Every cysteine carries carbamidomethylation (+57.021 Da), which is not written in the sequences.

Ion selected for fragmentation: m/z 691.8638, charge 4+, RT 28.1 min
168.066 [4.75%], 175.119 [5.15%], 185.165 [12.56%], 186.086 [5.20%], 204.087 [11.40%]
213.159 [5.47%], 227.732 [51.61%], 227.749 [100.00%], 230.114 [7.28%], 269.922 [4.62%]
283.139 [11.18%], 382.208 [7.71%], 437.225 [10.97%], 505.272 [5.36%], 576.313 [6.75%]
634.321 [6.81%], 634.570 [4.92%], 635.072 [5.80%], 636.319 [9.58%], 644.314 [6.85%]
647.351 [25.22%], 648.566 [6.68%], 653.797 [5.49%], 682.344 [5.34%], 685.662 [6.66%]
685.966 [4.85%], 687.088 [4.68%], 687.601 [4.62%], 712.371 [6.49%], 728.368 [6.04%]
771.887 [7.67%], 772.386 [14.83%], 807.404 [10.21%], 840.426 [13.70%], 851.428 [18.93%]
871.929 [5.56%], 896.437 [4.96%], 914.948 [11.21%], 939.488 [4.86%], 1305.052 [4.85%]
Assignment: VLPGQVTLQSQASQRPSNPEAATTQR (probable, 90%)
Modifications: none
Elemental formula: C115H194N38O41
Mass error: -0.1 ppm
Backbone bonds with an ion: 10 of 25
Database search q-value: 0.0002
Measured neutral mass: 2763.426 Da
Annotated peaks: y1 (175.119), a2 (185.165), b2 (213.159), PGQ internal (283.139), PGQV internal (382.208), y8²⁺ (437.225), y4 (505.272), y5 (576.313), y6 (647.351), p-NH3⁴⁺ (687.601), y13²⁺ (728.368), y14²⁺ (771.887), y15²⁺ (807.404), y24³⁺ (851.428), y17²⁺ (914.948)

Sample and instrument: Protease used: trypsin. For these spectra the fragmentation method was HCD.